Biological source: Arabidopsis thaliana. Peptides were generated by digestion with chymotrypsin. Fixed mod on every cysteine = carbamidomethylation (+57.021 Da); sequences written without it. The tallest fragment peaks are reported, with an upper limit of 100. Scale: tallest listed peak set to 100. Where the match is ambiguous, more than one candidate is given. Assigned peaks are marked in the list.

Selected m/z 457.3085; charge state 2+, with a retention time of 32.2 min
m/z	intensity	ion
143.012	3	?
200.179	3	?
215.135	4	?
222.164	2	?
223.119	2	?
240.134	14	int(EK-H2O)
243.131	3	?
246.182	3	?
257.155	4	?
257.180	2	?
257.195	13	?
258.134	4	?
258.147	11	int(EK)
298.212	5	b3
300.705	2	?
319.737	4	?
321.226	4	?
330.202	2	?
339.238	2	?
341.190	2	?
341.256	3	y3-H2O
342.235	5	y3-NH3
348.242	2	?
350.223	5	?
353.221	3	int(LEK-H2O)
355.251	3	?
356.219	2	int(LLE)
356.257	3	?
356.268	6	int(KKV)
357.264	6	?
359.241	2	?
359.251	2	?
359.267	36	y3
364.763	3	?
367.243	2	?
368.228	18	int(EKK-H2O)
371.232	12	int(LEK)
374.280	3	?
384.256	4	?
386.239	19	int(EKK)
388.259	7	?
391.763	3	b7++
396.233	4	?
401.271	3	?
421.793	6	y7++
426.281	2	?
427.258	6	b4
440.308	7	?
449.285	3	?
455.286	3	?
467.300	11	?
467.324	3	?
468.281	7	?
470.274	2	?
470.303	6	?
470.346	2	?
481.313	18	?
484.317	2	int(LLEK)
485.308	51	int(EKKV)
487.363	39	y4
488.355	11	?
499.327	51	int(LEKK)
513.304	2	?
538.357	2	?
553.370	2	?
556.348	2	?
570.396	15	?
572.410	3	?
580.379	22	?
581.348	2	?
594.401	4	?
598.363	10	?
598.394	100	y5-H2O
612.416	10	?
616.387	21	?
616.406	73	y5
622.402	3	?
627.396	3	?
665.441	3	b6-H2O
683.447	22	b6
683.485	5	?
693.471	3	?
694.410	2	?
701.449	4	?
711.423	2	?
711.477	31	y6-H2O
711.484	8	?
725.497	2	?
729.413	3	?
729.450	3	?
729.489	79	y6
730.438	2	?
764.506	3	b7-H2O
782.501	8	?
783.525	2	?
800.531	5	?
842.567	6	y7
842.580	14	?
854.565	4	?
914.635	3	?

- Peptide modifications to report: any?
  No reportable modification.

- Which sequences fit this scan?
  ALLEKKVL (99%)

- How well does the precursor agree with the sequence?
  The calculated m/z equals 457.3077; accordingly, the error equals +1.8 ppm.

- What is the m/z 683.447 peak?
  At m/z 683.447: b6, corresponding to the first 6 residues (ALLEKK), charge 1+.

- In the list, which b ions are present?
  b3, b4, b6 and b7.